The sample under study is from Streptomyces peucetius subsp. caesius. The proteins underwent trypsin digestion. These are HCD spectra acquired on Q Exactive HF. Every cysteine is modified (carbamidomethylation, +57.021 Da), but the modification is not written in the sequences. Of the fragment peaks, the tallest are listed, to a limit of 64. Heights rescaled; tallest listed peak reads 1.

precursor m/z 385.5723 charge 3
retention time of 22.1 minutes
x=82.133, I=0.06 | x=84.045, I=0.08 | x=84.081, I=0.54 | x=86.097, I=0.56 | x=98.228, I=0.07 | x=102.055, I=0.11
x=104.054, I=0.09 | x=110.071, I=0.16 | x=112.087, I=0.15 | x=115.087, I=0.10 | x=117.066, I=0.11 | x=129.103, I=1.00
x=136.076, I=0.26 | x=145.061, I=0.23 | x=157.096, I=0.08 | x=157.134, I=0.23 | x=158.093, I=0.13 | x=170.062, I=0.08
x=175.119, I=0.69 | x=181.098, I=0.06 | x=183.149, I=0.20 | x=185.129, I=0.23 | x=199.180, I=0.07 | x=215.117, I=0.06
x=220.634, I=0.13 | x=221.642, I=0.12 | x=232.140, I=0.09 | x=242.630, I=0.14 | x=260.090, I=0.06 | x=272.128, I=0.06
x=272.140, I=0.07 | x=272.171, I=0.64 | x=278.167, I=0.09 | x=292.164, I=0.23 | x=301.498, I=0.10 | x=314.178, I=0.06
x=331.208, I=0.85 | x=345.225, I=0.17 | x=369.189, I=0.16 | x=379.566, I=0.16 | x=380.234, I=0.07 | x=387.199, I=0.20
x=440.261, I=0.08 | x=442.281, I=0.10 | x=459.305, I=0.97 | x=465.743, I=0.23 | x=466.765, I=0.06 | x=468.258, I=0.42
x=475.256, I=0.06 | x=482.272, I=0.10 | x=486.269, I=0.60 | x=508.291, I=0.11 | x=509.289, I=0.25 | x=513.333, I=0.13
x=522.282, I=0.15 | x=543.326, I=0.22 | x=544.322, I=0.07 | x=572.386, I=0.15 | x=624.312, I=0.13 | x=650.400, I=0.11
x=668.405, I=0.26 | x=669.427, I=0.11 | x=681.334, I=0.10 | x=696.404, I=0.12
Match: ETRVPIKGVR (almost certain)
Modifications: none
Molecular formula: C50H91N17O14
Monoisotopic mass: 1153.6931 Da
Error: +1.7 ppm
Bond coverage: 7 of 9
Protein match: Dihydrolipoamide acetyltransferase component of pyruvate dehydrogenase complex (OGH68_18975, A0ABY6I8K5)
Protein positions: 242-251
Neutral mass: 1153.695 Da
Residues the ladder does not order: T2-R3, G8-V9
Labelled peaks: immonium E-H2O at 84.045, immonium K-NH3 at 84.081, immonium L/I at 86.097, a1 at 102.055, immonium R-NH3 at 112.087, internal-GV-CO at 129.103, internal-GV at 157.096, y1-NH3 at 158.093, y1 at 175.119, y4-NH3++ at 221.642, b5++ at 292.164, y3 at 331.208, b3-H2O at 369.189, p-H2O+++ at 379.566, b3 at 387.199, y4-NH3 at 442.281, y4 at 459.305, b4-H2O at 468.258, b4 at 486.269, y9++ at 513.333, y5 at 572.386, b6 at 696.404